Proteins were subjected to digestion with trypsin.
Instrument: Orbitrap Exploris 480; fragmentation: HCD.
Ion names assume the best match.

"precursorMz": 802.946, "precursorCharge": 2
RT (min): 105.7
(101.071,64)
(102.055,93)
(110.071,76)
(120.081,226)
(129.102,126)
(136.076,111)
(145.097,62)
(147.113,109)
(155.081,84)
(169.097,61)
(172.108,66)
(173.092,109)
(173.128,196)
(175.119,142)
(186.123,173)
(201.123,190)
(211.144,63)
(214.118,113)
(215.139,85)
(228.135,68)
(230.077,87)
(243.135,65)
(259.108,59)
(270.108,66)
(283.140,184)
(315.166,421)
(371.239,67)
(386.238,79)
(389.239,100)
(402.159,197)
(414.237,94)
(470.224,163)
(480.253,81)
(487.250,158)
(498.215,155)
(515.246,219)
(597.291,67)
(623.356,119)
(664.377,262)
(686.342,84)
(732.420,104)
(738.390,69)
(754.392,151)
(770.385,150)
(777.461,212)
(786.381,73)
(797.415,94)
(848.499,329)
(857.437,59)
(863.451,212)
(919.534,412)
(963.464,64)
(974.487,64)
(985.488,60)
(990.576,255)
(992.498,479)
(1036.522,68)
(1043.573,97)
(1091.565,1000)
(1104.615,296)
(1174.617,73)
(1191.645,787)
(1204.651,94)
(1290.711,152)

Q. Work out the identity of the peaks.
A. 175.119: y1 +R | 480.253: y4 +YAA | 664.377: y6 +AL | 777.461: y7 +I | 848.499: y8 +A | 919.534: y9 +A | 990.576: y10 +A | 1104.615: y11 +N | 1191.645: y12 +S | 1290.711: y13 +V | 201.123: b2 +SL | 315.166: b3 +N | 414.237: b4 +V | 686.342: b7 +SNA | 1174.617: y12-NH3 | 173.128: a2 | 386.238: a4 | 186.123: internal NV-CO | 214.118: internal NV | 228.135: internal LN | 136.076: immonium Y

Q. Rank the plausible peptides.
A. {"SLNVSNAAAIALYAAR": "secure"}
Further peaks fit a co-eluting peptide: ATDNIVEMTEIIEK, charge 2, m/z 803.41; its peaks: 147.113: y1 | 173.092: b2 | 389.239: y3 | 402.159: b4 | 515.246: b5 | 863.451: y7 | 992.498: y8 | 1091.565: y9 | 1204.651: y10